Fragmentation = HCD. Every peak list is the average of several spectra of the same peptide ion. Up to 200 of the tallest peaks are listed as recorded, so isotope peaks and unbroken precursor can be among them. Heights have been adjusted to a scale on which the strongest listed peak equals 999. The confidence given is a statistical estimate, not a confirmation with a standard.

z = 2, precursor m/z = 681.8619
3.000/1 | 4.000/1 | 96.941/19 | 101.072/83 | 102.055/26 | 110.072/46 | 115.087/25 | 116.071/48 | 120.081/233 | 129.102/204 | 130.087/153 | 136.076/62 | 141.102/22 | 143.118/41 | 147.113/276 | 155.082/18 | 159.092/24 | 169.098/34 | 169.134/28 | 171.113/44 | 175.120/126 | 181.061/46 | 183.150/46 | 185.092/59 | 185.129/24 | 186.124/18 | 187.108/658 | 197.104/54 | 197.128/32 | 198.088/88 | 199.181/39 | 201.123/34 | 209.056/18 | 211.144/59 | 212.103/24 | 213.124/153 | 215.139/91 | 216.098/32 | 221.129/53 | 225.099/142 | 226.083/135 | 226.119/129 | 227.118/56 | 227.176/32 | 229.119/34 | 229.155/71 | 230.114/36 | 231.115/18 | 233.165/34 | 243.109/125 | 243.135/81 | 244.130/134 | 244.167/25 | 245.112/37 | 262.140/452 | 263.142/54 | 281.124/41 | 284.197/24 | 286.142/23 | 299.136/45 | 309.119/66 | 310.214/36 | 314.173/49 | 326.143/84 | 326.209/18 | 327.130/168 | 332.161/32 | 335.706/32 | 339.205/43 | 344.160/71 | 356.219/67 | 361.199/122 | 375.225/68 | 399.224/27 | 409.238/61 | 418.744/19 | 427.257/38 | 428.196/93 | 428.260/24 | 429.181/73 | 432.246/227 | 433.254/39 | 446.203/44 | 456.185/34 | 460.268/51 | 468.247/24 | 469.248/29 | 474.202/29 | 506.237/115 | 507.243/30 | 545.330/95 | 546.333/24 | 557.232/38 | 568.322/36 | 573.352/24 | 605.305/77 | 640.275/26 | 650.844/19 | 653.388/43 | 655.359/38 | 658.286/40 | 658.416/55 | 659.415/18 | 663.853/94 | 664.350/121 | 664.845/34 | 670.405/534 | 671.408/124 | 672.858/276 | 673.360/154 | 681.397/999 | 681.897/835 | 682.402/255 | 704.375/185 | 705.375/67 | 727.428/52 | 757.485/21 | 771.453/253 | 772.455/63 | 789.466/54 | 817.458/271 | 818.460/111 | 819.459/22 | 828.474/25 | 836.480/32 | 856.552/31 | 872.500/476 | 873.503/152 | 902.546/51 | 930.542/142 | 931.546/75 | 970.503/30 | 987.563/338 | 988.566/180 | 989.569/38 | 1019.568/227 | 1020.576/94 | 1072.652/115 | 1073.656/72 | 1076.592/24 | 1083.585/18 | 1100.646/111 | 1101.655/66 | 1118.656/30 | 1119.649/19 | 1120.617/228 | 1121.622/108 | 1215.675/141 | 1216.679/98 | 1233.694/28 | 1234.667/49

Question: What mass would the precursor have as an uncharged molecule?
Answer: The expression (m/z − 1.00728) × 2 evaluates to 1361.709 Da.

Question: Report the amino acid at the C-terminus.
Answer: Arginine, symbol R.

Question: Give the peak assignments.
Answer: 670.405 y5, 872.500 y7, 672.858 p-H2O^2, 771.453 y6, 120.081 Imm-F, 1120.617 y9, 1019.568 y8, 327.130 b3-NH3, 673.360 p-H2O^2 isotope, 873.503 y7 isotope, 225.099 b2-H2O, 226.083 b2-NH3, 175.120 y1, 243.109 b2, 671.408 y5 isotope, 361.199 y2, 1121.622 y9 isotope, 1020.576 y8 isotope, 326.143 b3-H2O, 101.072 a1, 344.160 b3, 772.455 y6 isotope, 460.268 y3, 1234.667 y10, 310.214 int(PLV), 335.706 y5^2, 474.202 b4-NH3, 573.352 y4, 159.092 Imm-W

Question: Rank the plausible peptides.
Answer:
1. QNTFTTPLVWR, 99%

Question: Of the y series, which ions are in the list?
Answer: y1, y2, y3, y4, y5, y6, y7, y8, y9 and y10.

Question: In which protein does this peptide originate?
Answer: Oxalyl-CoA decarboxylase (oxc, P0AFI0), residues 335 to 345.